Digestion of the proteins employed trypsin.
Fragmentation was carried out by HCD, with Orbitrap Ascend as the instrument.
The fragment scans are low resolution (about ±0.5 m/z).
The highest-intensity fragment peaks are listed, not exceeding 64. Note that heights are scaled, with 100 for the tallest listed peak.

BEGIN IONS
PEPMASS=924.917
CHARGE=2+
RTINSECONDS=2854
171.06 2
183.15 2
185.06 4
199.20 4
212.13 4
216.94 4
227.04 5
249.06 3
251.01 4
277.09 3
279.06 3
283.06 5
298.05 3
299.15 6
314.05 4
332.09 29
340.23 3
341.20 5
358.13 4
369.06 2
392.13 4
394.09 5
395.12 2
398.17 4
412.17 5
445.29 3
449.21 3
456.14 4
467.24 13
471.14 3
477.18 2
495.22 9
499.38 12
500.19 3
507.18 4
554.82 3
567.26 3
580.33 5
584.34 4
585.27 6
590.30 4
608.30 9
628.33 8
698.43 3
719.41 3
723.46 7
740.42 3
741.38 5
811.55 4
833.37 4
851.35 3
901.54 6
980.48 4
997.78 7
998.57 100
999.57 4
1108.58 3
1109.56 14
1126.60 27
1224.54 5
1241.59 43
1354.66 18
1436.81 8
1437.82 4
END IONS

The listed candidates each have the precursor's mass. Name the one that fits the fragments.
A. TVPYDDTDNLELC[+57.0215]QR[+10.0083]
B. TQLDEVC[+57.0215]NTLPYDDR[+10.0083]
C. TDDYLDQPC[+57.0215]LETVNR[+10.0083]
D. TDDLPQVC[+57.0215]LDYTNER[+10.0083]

Choice C (TDDYLDQPC[+57.0215]LETVNR[+10.0083]). Ion types: b and y; matched: 2 for A, 2 for B, 18 for C and 6 for D.

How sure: almost certain
Peak identities: 185.06 is y1, 199.20 is b2-H2O, 299.15 is y2, 314.05 is b3-H2O, 332.09 is b3, 398.17 is y3, 467.24 is a4, 477.18 is b4-H2O, 495.22 is b4, 499.38 is y4, 500.19 is y4 M+1, 580.33 is a5, 590.30 is b5-H2O, 608.30 is b5, 628.33 is y5, 741.38 is y6, 833.37 is b7-H2O, 851.35 is b7, 901.54 is y7, 980.48 is y8-H2O, 998.57 is y8, 999.57 is y8 M+1, 1109.56 is y9-NH3, 1126.60 is y9, 1224.54 is y10-NH3, 1241.59 is y10, 1354.66 is y11